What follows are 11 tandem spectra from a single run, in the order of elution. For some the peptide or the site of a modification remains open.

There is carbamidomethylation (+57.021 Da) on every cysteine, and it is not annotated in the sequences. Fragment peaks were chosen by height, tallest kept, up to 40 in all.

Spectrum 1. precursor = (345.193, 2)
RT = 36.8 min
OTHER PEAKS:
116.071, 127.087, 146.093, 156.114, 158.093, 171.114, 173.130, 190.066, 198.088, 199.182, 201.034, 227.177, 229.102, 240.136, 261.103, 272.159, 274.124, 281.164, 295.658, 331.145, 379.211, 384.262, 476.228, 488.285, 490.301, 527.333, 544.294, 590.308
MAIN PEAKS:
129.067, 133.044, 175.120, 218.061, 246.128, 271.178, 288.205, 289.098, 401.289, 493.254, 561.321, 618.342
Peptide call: not identified

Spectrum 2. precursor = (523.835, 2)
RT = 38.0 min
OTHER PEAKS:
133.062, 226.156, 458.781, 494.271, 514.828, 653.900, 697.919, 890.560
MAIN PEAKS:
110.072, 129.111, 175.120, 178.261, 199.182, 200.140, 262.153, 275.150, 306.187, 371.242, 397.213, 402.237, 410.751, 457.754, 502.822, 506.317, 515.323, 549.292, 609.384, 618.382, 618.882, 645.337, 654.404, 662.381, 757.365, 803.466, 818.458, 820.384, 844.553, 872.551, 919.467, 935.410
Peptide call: LLGHVRPVR (tentative, 45%)
Fragment ions:
110.07,immonium H
175.12,y1+
199.18,a2+
371.24,y3+
402.24,y7-NH3++
410.75,y7++
458.78,y8-NH3++
514.83,p-H2O++
515.32,p-NH3++
609.38,y5-NH3+
803.47,y7-NH3+
844.55,a8+
872.55,b8+

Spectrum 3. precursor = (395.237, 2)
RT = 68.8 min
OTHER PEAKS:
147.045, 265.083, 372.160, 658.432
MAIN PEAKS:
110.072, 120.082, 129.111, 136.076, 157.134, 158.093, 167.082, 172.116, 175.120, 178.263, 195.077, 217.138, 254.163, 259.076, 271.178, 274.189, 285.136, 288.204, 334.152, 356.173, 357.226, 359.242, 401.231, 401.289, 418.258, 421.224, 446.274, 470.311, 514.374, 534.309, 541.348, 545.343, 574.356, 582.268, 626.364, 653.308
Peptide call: MLGTVLR (fair, 80%); GM[+15.9949]AIILR (speculative, 10%)
Different peptides fit this precursor.
Fragment ions, assuming the first:
158.09,y1-NH3+
175.12,y1+
217.14,a2+
271.18,y2-NH3+
288.20,y2+
470.31,y4-H2O+
545.34,y5+
658.43,y6+
Further peaks fit a co-eluting peptide: FHAPEAIM[+15.9949]VR [z=3] - y2+ 274.19, b2+ 285.14, b3+ 356.17, y3+ 421.22, y4+ 534.31, b5+ 582.27, b6+ 653.31

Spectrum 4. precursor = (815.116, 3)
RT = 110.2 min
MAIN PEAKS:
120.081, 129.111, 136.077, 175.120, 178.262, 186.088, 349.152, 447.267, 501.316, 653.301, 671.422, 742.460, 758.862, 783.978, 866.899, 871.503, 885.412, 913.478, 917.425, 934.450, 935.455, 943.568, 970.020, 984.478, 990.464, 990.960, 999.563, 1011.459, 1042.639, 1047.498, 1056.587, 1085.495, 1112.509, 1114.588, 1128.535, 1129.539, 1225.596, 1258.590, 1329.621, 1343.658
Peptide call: not identified

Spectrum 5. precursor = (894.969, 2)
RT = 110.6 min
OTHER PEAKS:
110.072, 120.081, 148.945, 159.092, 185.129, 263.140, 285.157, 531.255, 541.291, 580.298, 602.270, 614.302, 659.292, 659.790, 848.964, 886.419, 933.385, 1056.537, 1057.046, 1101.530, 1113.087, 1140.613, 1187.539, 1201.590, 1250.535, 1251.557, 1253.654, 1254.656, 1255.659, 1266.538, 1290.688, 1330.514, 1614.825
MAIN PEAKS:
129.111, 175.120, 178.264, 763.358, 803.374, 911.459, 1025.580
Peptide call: unknown

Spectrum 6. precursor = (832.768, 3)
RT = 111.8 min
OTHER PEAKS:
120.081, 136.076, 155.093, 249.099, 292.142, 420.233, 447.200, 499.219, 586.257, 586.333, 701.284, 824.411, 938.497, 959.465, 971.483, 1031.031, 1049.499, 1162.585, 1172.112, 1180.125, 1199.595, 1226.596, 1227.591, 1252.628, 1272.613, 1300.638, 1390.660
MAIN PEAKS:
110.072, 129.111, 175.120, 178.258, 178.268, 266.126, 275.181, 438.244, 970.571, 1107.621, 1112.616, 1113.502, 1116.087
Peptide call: HQGLWFAFGHAHHGLTLGPVTGR (good, 90%)
Fragment ions:
110.07,immonium H
120.08,immonium F
175.12,y1+
249.10,b2-NH3+
266.13,b2+
586.33,y6+
970.57,y10+
1031.03,y19++
1107.62,y11+
1116.09,y21++
1180.13,y22++

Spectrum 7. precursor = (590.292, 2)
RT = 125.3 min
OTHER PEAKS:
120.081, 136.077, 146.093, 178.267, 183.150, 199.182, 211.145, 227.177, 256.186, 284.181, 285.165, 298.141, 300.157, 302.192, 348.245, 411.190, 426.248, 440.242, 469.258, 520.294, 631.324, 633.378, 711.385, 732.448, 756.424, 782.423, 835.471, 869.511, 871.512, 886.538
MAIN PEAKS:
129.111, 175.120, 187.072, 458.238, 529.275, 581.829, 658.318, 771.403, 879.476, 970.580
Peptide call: none found

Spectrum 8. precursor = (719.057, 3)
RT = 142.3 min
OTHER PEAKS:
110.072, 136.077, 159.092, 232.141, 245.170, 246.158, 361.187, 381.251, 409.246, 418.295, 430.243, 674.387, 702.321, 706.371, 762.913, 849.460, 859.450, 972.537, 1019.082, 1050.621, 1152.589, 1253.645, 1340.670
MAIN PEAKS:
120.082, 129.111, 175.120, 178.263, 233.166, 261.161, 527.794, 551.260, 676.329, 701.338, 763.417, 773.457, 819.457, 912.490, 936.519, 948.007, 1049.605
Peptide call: FLAGEILEIDERNPQLAAR (good, 90%)
Fragment ions:
120.08,immonium F
175.12,y1+
233.17,a2+
246.16,y2+
261.16,b2+
527.79,y9++
706.37,y12++
762.91,y13++
763.42,y13++ 13C
819.46,y14++
912.49,y16++
948.01,y17++
1152.59,y10-NH3+

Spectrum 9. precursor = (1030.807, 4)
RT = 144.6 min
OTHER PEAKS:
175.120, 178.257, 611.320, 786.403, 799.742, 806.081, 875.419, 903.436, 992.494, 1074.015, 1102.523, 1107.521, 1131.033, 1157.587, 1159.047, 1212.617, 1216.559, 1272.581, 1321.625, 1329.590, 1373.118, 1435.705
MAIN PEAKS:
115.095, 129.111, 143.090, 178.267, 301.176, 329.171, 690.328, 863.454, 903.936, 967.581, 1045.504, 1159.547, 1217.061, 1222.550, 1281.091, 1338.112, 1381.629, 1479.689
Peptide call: no confident match

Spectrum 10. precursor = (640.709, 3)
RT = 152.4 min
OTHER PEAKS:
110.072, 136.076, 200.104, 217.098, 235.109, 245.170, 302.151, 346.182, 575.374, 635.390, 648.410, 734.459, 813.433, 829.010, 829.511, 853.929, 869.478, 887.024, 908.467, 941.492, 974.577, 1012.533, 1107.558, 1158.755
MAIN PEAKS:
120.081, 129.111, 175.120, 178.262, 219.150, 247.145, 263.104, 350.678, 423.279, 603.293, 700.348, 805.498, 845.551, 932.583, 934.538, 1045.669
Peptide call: unassigned

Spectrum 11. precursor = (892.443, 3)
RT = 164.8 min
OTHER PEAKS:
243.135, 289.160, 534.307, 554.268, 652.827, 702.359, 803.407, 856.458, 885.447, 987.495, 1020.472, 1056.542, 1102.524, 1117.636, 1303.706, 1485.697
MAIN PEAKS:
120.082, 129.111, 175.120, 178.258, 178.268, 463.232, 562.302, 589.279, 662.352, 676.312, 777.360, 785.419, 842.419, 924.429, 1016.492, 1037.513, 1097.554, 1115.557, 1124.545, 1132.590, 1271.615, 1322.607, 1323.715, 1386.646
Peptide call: none found

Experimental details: Taxonomy: Rhizobium etli CFN 42. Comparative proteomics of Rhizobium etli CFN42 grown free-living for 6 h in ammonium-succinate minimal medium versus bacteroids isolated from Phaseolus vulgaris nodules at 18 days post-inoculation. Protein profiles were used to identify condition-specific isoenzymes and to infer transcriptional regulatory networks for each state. Recorded for this sample: strain: CFN42; material: bacteroids from root nodules; setting: symbiosis with Phaseolus vulgaris; time: 18 days post-inoculation. The proteins were cleaved with trypsin. The peptide ions were fragmented by HCD; the mass spectrometer was LTQ.